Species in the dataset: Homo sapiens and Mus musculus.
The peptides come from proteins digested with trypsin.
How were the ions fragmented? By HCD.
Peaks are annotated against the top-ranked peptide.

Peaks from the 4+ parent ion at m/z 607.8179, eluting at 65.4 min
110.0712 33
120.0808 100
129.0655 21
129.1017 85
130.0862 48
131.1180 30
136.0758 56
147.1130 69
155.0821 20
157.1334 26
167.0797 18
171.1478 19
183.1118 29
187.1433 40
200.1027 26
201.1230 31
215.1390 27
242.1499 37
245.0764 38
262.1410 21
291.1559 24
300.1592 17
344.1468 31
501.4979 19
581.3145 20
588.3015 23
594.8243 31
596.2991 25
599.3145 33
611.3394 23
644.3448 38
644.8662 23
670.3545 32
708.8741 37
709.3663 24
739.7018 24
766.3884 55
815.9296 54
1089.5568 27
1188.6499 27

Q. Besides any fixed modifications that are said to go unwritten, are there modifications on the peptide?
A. No, none.

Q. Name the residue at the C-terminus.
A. Lysine [K].

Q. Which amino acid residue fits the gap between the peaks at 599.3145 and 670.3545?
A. Difference 71.0400, in line with alanine (A) (residue mass 71.0371).

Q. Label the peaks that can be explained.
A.
m/z 129.1017: y1-H2O
m/z 147.1130: y1
m/z 766.3884: y13^2
m/z 815.9296: y14^2
m/z 130.0862: y1-NH3
m/z 708.8741: y12^2
m/z 242.1499: b2
m/z 599.3145: b5
m/z 670.3545: b6
m/z 344.1468: VDE internal
m/z 594.8243: y10^2
m/z 1188.6499: y10
m/z 1089.5568: y9
m/z 262.1410: y2
m/z 581.3145: b5-H2O

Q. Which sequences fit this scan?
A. LQQTQAQVDEVVDIMRVNVDK (0.99)